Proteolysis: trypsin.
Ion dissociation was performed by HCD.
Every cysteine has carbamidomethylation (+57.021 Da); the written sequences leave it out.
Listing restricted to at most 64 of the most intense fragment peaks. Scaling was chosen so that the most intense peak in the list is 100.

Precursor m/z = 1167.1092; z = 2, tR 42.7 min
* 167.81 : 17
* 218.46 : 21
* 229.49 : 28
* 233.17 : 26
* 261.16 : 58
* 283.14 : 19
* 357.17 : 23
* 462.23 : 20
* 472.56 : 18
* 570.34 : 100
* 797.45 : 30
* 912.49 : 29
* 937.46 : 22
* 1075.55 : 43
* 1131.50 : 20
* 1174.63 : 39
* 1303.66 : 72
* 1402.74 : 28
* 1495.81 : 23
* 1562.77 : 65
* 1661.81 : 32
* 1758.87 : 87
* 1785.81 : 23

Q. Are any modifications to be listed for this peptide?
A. No, none to report.

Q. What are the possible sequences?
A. FLLSNPVCVEVYDNLPQLGR
Confidence: secure

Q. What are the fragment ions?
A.
570.34	y5
797.45	y7
912.49	y8
1075.55	y9
1174.63	y10
1303.66	y11
1402.74	y12
1562.77	y13
1661.81	y14
1758.87	y15
261.16	b2
233.17	a2

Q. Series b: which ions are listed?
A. b2.

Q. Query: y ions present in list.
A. y5, y7, y8, y9, y10, y11, y12, y13, y14 and y15.

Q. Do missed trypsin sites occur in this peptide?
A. No, none.